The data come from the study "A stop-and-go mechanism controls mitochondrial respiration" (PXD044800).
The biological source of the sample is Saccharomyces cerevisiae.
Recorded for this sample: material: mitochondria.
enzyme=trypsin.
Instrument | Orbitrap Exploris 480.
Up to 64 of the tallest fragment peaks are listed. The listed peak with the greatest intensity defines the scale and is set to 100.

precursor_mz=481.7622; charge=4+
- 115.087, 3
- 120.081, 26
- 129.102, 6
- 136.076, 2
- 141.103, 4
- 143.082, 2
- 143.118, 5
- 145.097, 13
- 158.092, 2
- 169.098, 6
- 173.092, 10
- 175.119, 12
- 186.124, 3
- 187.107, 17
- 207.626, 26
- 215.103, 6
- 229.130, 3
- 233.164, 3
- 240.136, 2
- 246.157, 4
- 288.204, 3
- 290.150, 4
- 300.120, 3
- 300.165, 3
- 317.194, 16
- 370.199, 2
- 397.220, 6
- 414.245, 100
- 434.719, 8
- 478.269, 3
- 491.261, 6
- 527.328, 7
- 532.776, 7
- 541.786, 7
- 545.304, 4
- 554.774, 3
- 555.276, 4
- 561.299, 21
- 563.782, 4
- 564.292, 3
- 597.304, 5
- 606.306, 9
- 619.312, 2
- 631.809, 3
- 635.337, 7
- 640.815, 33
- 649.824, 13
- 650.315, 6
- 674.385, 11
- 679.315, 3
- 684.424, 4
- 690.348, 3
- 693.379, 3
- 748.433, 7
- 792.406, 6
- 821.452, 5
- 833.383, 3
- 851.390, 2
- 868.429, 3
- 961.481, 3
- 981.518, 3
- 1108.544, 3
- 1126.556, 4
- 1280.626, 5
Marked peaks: y4 (414.245) | b11-H2O²⁺ (640.815) | F immonium (120.081) | y4²⁺ (207.626) | internal SV (187.107) | y3 (317.194) | a2 (145.097) | b11²⁺ (649.824) | y1 (175.119) | b2 (173.092) | b10²⁺ (606.306) | b7²⁺ (434.719) | b9²⁺ (541.786) | y5 (527.328) | b9-H2O²⁺ (532.776) | b8²⁺ (491.261) | internal PA (169.098) | y4-NH3 (397.220) | b11-H2O (1280.626) | b10-H2O²⁺ (597.304) | b7³⁺ (290.150) | y2 (246.157) | internal PA-CO (141.103) | b5 (545.304) | b8 (981.518) | b7 (868.429) | internal AA-CO (115.087) | b12-H2O²⁺ (690.348) | y3-NH3 (300.165) | y2-NH3 (229.130) | internal AA (143.082) | y1-NH3 (158.092) | internal PAA (240.136) | b6²⁺ (370.199)
Best match: TAFKPH(+57.02)ELTESVLPAAR, 45%; alternatively TAFK(+57.02)PHELTESVLPAAR, 40%
Too few site-determining ions to place the modification firmly.
Source protein: Cytochrome b-c1 complex subunit 2, mitochondrial (QCR2, P07257) | Location: 112-128 | Protein's organism: Saccharomyces cerevisiae | Measured neutral mass: 1923.020 Da